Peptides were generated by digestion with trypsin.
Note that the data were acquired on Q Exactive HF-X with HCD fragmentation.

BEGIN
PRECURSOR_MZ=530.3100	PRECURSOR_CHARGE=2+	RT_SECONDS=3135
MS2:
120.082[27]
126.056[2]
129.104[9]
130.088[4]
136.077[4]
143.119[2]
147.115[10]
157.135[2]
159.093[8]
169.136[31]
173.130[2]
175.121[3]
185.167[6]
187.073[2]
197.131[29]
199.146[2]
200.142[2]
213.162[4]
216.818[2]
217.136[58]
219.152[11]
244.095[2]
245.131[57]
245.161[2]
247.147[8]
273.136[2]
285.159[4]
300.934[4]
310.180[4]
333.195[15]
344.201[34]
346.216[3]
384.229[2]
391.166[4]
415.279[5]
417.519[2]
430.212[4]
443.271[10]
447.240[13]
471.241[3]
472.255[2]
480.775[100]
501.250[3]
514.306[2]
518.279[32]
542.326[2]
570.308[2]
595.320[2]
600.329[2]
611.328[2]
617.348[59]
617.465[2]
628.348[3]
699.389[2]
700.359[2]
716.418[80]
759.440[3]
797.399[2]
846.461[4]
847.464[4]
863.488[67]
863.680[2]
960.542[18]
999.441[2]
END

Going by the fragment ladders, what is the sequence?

Converting the precursor at m/z 530.3100 (2+) to neutral mass gives 1058.605 Da.

Beginning at water plus a proton (19.018), read the y ions from the C-terminus:
y1 147.115: +128.097 = K
y2 333.195: +186.080 = W
y3 447.240: +114.045 = N
y4 518.279: +71.039 = A
y5 617.348: +99.069 = V
y6 716.418: +99.070 = V
y7 863.488: +147.070 = F
y8 960.542: +97.054 = P
Gap from the last y ion to MH+: 99.07 = V

b ions in order from the N-terminus, measured from a proton (1.007):
b2 197.131: +196.124 = a gap that fits P + V (order open)
b3 344.201: +147.070 = F
b4 443.271: +99.070 = V

VPFVVANWK matches; calculated mass 1058.591 Da.

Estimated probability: 0.99
Labelled peaks:
m/z 147.12: y1
m/z 333.20: y2
m/z 447.24: y3
m/z 518.28: y4
m/z 617.35: y5
m/z 716.42: y6
m/z 863.49: y7
m/z 960.54: y8
m/z 480.78: y8²⁺
m/z 197.13: b2
m/z 344.20: b3
m/z 443.27: b4
m/z 129.10: y1-H2O
m/z 130.09: y1-NH3
m/z 430.21: y3-NH3
m/z 501.25: y4-NH3
m/z 699.39: y6-NH3
m/z 846.46: y7-NH3
m/z 169.14: a2
m/z 199.15: VV internal
m/z 217.14: PF-CO internal
m/z 219.15: FV-CO internal
m/z 245.13: PF internal
m/z 247.15: FV internal
m/z 285.16: VAN internal
m/z 346.22: FVV internal
m/z 384.23: VVAN internal
m/z 471.24: VANW internal
m/z 514.31: PFVVA internal
m/z 120.08: Imm-F
m/z 159.09: Imm-W